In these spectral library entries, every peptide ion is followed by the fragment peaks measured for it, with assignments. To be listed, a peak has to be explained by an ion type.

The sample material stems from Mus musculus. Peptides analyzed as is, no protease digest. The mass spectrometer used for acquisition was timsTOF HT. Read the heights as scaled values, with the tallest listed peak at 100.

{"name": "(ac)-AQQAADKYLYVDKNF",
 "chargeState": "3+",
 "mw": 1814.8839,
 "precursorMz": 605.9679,
 "mzs": [263.103, 370.174, 378.165, 408.223, 441.210, 512.249, 523.250, 622.320, 723.871, 755.367, 785.385, 787.892, 788.400, 918.432, 1031.521],
 "intensities": [16, 50, 28, 40, 54, 34, 76, 73, 42, 44, 100, 25, 38, 85, 39],
 "annotation": ["y2-NH3", "b3", "int. YVD", "y3", "b4", "b5", "y4", "y5", "y12++", "b7", "y6", "y13++", "y13++ M+1", "b8", "b9"]}
Match confidence: near certain